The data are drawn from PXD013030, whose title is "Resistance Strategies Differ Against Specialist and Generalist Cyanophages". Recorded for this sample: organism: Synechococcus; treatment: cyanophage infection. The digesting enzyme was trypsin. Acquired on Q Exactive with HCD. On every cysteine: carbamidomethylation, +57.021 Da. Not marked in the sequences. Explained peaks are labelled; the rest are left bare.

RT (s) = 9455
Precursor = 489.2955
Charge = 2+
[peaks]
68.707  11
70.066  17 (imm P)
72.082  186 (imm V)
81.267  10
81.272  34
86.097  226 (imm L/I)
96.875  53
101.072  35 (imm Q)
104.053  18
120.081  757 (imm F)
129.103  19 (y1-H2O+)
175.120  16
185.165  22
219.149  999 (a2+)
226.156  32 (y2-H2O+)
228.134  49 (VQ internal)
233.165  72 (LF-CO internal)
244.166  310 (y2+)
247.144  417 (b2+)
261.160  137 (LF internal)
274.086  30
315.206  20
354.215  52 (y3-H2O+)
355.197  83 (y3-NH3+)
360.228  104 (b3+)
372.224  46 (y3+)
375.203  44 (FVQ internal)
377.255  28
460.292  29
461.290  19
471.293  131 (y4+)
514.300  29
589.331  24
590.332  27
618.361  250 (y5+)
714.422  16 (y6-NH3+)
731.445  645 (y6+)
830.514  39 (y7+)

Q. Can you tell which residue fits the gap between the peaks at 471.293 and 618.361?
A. Observed difference: 147.068. Matching residue: phenylalanine (F). Residue mass: 147.068.

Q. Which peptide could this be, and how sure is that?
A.
1. FVLFVQPK - near certain

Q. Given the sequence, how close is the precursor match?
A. Calculated m/z 489.2946 implies an error of +1.9 ppm.

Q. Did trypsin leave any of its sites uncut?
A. There are none.

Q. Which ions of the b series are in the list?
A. b2 and b3.